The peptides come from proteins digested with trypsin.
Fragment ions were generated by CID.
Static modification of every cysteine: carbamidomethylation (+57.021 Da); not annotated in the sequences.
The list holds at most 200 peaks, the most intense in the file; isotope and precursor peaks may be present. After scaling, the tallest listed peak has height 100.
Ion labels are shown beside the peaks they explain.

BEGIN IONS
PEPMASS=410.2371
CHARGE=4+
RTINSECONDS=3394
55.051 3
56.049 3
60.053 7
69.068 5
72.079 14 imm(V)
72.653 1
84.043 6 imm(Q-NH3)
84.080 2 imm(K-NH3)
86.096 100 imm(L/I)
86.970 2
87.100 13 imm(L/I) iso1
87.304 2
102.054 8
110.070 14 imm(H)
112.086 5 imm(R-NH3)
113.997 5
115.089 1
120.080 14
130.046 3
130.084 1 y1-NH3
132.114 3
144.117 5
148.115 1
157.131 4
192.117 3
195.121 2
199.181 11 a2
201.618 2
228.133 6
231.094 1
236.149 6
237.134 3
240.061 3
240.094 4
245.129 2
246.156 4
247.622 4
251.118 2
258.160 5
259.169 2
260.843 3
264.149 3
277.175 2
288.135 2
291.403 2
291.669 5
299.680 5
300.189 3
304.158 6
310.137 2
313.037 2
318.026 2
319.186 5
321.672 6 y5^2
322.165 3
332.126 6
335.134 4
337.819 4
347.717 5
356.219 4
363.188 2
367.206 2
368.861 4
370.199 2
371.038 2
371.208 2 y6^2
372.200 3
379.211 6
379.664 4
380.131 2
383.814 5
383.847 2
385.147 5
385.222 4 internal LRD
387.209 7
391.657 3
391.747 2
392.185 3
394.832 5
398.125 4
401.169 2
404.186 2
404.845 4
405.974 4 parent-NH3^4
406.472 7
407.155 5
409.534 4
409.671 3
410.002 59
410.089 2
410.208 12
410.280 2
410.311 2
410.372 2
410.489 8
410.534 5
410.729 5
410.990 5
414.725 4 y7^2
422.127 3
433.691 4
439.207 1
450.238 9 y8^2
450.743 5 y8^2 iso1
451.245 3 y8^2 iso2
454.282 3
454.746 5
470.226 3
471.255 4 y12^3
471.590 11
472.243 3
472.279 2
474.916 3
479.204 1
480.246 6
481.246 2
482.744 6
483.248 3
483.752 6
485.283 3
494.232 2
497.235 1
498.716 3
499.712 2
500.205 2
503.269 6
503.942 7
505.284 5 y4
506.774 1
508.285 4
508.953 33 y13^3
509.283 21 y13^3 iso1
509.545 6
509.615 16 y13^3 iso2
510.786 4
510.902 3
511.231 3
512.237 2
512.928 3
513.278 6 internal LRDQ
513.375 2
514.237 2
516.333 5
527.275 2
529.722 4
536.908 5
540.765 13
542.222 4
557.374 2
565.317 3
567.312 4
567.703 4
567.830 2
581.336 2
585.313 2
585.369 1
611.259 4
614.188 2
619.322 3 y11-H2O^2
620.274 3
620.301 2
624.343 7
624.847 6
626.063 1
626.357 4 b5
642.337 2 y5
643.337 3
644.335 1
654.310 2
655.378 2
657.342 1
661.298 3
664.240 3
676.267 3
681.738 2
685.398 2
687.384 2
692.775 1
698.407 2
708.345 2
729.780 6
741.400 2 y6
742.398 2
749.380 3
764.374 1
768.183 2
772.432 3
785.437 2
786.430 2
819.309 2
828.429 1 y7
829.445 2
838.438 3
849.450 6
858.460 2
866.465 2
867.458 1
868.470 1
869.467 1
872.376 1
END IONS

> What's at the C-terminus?
The residue is lysine (K).

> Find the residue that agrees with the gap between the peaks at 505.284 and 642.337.
Gap of 137.053 observed, consistent with residue mass 137.059 for histidine (H).

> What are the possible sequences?
ILRDQLASVHINMK (good, 95%)

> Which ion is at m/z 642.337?
The ion observed at m/z 642.337 is y5. It represents the last 5 residues (HINMK), charge 1+.